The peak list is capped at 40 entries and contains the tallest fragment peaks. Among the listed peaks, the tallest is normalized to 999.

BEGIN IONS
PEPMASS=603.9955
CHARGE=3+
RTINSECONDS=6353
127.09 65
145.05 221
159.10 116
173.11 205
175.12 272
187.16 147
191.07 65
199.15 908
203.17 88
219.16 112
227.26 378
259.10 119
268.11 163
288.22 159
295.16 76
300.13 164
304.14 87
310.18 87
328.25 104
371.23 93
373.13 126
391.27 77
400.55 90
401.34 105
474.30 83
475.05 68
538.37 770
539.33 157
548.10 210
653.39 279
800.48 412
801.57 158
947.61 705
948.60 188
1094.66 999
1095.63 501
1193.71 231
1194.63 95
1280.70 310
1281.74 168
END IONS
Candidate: ILTAMSVFFFDHLLR (confidence 0.99)
Modifications: none
Molecular formula: C87H132N20O20S
Monoisotopic mass: 1808.9647 Da
Mass error: -0.0 ppm
Share of listed intensity explained: 79%
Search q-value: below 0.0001
Measured neutral mass: 1808.965 Da
Residues whose order the peaks leave open: A4-M5
Fragment matches:
mz,ion
175.12,y1
199.15,a2
227.26,b2
288.22,y2
310.18,b3-H2O
328.25,b3
371.23,a4
401.34,y3
474.30,y7^2+
538.37,y4
539.33,y4 M+1
548.10,y8^2+
653.39,y5
800.48,y6
801.57,y6 M+1
947.61,y7
948.60,y7 M+1
1094.66,y8
1095.63,y8 M+1
1193.71,y9
1194.63,y9 M+1
1280.70,y10
1281.74,y10 M+1

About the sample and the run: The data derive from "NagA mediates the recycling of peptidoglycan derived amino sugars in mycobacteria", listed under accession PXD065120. The material is from Mycolicibacterium smegmatis. Recorded for this sample: material: whole cells; medium: Middlebrook 7H9; time: mid-exponential phase (OD600 0.8); genotype: wild type. Enzyme: trypsin. The measurements were made on Orbitrap Fusion. Expect fragment mass errors of up to 0.5 m/z.